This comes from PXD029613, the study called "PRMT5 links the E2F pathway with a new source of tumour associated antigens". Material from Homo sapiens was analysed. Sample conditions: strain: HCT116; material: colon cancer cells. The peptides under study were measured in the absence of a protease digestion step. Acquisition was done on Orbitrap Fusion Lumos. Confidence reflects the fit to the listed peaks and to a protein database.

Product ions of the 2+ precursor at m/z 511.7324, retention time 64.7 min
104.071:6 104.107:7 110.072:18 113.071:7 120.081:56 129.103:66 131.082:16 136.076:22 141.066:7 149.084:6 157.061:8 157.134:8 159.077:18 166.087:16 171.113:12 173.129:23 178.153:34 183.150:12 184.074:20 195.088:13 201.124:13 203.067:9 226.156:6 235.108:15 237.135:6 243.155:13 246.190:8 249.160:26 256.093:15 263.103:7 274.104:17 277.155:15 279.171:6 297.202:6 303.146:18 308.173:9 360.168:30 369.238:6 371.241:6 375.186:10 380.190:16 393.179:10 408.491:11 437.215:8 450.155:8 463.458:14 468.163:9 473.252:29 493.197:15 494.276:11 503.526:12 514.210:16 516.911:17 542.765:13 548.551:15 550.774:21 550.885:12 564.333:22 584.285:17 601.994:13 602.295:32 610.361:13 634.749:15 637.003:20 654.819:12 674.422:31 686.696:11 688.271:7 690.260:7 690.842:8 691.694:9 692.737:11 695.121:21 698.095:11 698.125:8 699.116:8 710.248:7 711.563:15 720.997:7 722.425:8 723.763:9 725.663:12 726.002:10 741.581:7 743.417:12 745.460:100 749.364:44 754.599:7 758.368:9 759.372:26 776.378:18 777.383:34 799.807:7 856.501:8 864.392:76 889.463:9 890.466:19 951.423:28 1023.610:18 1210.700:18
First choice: ASDFEIGHF (very high)
Chemical formula: C47H63N11O15
Monoisotopic mass: 1021.4505 Da
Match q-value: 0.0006
Protein's organism: Homo sapiens
Neutral mass: 1021.450 Da
Fragment matches:
110.072  imm(H)
120.081  imm(F)
131.082  a2
141.066  b2-H2O
159.077  b2
166.087  y1
256.093  b3-H2O
274.104  b3
303.146  y2
308.173  internal-IGH
360.168  y3
375.186  y6^2+
437.215  internal-EIGH
473.252  y4
584.285  y5-H2O
602.295  y5
749.364  y6
864.392  y7
951.423  y8